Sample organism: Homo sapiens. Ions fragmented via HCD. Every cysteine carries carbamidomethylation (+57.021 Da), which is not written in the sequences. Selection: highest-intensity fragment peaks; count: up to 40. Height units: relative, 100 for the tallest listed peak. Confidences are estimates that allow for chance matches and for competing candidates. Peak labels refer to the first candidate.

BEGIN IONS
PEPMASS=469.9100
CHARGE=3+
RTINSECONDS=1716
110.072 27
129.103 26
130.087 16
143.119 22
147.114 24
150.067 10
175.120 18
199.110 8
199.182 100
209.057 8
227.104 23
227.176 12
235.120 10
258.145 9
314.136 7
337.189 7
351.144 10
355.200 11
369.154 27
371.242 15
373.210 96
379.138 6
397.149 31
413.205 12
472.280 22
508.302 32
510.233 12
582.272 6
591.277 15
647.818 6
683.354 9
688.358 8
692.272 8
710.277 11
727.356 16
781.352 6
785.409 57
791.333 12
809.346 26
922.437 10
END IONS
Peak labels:
immonium H: 110.072
y1-H2O: 129.103
y1-NH3: 130.087
y1: 147.114
internal PE-CO: 199.110
a2: 199.182
internal PE: 227.104
b2: 227.176
internal HP: 235.120
y2-H2O: 258.145
internal PSE: 314.136
y3-H2O: 355.200
y3: 373.210
internal GSDH: 397.149
internal PSEV: 413.205
y4: 472.280
y11-H2O 2+: 582.272
y11 2+: 591.277
y12 2+: 647.818
y6: 688.358
y7: 785.409
ID: LLGSDHPSEVPEK [almost certain]
PTMs: none | Elemental formula: C61H98N16O22 | Mass error: +2.8 ppm | Intensity explained: 66% | Protein match: Zinc finger FYVE domain-containing protein 1 (ZFYVE1, Q9HBF4) | Position in protein: 326-338 | Observed mass: 1406.708 Da | Order not fixed by the main ion series: G3-H6, S8-E9, P11-E12